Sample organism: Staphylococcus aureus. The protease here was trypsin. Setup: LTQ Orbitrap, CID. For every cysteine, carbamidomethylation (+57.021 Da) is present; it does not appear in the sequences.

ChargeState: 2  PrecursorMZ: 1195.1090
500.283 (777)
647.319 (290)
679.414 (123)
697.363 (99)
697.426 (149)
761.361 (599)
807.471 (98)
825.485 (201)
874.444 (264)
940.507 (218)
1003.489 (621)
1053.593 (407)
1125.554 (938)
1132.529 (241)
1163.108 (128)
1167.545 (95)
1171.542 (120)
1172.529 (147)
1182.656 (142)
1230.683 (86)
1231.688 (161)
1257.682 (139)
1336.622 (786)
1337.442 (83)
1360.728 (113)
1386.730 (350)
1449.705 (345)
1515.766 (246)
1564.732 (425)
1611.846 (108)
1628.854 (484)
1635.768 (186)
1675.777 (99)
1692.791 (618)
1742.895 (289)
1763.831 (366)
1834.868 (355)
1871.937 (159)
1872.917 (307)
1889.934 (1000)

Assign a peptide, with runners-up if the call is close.
TQILVAAGADLFGEEINM(+15.99)PQQK, very strong

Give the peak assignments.
y4+ at 500.283, y5+ at 647.319, b7-H2O+ at 679.414, y6-CH4SO+ at 697.363, b7+ at 697.426, y6+ at 761.361, b9-H2O+ at 807.471, b9+ at 825.485, y7+ at 874.444, b10+ at 940.507, y8+ at 1003.489, b11+ at 1053.593, y10-CH4SO+ at 1125.554, y9+ at 1132.529, parent-CH4SO++ at 1163.108, y10-H2O+ at 1171.542, y10-NH3+ at 1172.529, b12-H2O+ at 1182.656, b13+ at 1257.682, y11+ at 1336.622, b14+ at 1386.730, y12+ at 1449.705, b15+ at 1515.766, y13+ at 1564.732, b16+ at 1628.854, y14+ at 1635.768, y15-NH3+ at 1675.777, y15+ at 1692.791, b17+ at 1742.895, y16+ at 1763.831, y17+ at 1834.868, b18-H2O+ at 1871.937, b18-NH3+ at 1872.917, b18+ at 1889.934

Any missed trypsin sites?
Missed cleavages: none.

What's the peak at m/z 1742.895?
m/z 1742.895 represents b17+, namely the first 17 residues (TQILVAAGADLFGEEIN), charge 1+.

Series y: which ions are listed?
y4, y5, y6, y7, y8, y9, y11, y12, y13, y14, y15, y16 and y17.